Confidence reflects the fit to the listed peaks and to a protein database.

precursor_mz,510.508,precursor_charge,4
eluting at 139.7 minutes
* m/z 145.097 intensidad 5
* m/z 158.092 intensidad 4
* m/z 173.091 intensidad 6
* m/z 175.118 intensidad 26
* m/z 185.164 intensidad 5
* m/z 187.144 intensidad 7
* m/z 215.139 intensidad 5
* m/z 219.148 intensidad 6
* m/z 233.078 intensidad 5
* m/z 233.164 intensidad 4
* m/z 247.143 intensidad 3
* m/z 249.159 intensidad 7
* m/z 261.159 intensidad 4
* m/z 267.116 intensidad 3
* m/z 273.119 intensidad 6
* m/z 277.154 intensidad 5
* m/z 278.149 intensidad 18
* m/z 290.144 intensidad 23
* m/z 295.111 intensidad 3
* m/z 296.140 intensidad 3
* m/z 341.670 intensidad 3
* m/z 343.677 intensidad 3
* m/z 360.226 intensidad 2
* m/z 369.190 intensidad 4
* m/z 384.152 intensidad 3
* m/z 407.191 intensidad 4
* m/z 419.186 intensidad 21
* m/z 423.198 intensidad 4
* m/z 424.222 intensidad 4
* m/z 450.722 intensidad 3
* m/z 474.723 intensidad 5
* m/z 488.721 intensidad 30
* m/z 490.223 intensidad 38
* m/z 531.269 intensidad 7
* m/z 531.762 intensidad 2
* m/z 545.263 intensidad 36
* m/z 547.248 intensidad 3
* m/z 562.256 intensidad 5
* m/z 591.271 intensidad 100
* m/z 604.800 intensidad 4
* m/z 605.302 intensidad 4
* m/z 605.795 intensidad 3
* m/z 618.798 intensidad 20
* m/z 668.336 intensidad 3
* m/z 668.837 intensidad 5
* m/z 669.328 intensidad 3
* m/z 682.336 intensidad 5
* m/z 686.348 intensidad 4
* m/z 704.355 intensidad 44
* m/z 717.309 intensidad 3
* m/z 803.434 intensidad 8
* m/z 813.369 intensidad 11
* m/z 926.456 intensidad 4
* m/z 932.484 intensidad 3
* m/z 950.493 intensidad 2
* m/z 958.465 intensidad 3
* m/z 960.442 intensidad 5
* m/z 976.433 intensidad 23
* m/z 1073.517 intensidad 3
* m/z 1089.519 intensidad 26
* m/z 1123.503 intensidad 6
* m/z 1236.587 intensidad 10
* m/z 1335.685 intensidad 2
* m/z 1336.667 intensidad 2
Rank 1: KMHGDLMYLFVITAEDR, high, 99%
Mods: none | Chemical formula: C91H143N23O26S2 | Explained intensity: 83% | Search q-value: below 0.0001 | Precursor neutral mass: 2038.003 Da | Order not shown by the fragments: K1-L6
Interpreted peaks: internal-TA-CO 145.097, y1-NH3 158.092, internal-TA 173.091, y1 175.118, internal-IT-CO 187.144, internal-IT 215.139, internal-FV-CO 219.148, internal-LF-CO 233.164, internal-FV 247.143, internal-YL-CO 249.159, internal-LF 261.159, internal-MY-CO 267.116, y2-NH3 273.119, internal-YL 277.154, y2 290.144, internal-MY 295.111, y5^2+ 296.140, b6^2+ 341.670, y6-H2O^2+ 343.677, internal-LFV 360.226, b7^2+ 407.191, y3 419.186, internal-HGDL 423.198, internal-YLF 424.222, b8^2+ 488.721, y4 490.223, b9^2+ 545.263, y5 591.271, y10-NH3^2+ 605.302, b10^2+ 618.798, b11^2+ 668.336, b11^2+ iso1 668.837, b6 682.336, y6-H2O 686.348, y6 704.355, b7 813.369, y8-H2O 932.484, y8 950.493, b8 976.433, b9 1089.519, b10 1236.587

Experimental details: The study's record names Homo sapiens and Mus musculus. Digestion of the proteins employed trypsin. The instrument in this experiment was Q Exactive.